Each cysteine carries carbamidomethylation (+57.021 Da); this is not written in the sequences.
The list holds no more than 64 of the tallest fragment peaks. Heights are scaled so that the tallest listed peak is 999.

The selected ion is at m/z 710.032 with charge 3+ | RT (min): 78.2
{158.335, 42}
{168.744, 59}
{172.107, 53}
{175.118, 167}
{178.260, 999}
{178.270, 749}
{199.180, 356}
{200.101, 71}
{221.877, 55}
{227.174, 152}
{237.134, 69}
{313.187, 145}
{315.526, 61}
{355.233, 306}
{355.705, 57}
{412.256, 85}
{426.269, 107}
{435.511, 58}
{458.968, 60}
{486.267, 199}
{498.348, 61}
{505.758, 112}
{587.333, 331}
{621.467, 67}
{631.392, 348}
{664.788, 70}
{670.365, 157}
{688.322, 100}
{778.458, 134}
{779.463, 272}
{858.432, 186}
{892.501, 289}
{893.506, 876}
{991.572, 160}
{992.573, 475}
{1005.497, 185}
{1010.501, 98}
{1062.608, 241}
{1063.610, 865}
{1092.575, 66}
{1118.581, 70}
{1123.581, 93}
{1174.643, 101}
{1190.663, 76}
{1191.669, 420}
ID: HVSLPSFNQLFGLSDPVDR (90%)
Calculated mass: 2127.0749 Da; Share of listed intensity explained: 13%; From protein: Protein phosphatase 1F (PPM1F, A0A096NSA4); Measured neutral mass: 2127.074 Da; Order taken from the database: H1-V2, S3-Q9, G12-L13, S14-D15, P16-D18
Ions assigned:
{158.335, 42} [?]
{168.744, 59} [?]
{172.107, 53} [?]
{175.118, 167} [y1]
{178.260, 999} [?]
{178.270, 749} [?]
{199.180, 356} [?]
{200.101, 71} [?]
{221.877, 55} [?]
{227.174, 152} [?]
{237.134, 69} [b2]
{313.187, 145} [?]
{315.526, 61} [?]
{355.233, 306} [?]
{355.705, 57} [?]
{412.256, 85} [?]
{426.269, 107} [?]
{435.511, 58} [?]
{458.968, 60} [?]
{486.267, 199} [y4]
{498.348, 61} [?]
{505.758, 112} [b9^2]
{587.333, 331} [?]
{621.467, 67} [?]
{631.392, 348} [?]
{664.788, 70} [?]
{670.365, 157} [?]
{688.322, 100} [y6]
{778.458, 134} [?]
{779.463, 272} [?]
{858.432, 186} [y8]
{892.501, 289} [?]
{893.506, 876} [?]
{991.572, 160} [?]
{992.573, 475} [?]
{1005.497, 185} [y9]
{1010.501, 98} [b9]
{1062.608, 241} [?]
{1063.610, 865} [?]
{1092.575, 66} [?]
{1118.581, 70} [y10]
{1123.581, 93} [b10]
{1174.643, 101} [?]
{1190.663, 76} [?]
{1191.669, 420} [?]
Looks chimeric with: ILQAVNFPFLVR (2+), giving 227.174 b2; 355.233 b3; 426.269 b4; 631.392 y5; 778.458 y6; 892.501 y7; 991.572 y8; 1062.608 y9; 1190.663 y10

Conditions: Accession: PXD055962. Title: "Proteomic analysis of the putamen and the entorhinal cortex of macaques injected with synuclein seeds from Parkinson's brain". The sample: organism: Papio (baboon). Cleavage enzyme: trypsin. MS2 spectra: HCD, acquired on Orbitrap Fusion Lumos.